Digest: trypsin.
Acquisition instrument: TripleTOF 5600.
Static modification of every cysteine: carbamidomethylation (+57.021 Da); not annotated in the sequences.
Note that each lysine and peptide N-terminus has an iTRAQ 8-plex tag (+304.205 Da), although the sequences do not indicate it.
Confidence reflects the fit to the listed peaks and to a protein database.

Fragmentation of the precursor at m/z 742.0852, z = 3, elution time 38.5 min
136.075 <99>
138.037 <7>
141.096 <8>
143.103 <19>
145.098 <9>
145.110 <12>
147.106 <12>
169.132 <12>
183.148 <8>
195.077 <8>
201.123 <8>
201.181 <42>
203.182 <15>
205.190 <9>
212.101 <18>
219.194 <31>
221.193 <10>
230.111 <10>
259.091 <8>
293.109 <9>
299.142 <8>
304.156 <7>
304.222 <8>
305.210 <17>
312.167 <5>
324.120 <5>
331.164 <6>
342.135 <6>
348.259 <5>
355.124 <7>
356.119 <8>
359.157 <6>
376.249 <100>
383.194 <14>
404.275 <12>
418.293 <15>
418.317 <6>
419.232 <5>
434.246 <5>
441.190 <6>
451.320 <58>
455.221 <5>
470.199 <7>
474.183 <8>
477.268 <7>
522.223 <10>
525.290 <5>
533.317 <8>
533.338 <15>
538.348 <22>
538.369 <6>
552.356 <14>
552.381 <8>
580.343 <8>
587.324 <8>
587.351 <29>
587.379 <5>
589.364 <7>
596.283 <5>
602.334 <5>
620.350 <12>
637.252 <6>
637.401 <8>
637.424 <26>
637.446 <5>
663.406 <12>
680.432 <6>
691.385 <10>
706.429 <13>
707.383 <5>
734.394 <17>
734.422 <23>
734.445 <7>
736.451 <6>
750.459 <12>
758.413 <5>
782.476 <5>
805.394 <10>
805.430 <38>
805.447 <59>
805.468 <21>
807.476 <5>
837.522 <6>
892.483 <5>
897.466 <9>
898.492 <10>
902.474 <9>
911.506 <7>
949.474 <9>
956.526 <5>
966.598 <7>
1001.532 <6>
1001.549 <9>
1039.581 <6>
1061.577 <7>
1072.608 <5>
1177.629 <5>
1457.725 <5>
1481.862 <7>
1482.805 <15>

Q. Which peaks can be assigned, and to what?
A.
451.32 y1
538.35 y2
637.42 y3
837.52 y5
418.29 b1
533.32 b2
620.35 b3
691.39 b4
805.43 b5
902.47 b6
1001.55 b7
1072.61 b8
758.41 y12-H2O 2+
602.33 b3-H2O
1457.73 b12-NH3
305.21 whole tag

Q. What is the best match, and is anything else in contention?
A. {"LN(deam)SANPVADAESIVSK": "very strong, 99%"}

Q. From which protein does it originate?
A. PCI domain-containing protein (Ahy_A07g034732, A0A445CCK0), residues 380 to 395 (shared; other genes: 1).

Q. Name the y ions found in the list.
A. y1, y2, y3 and y5.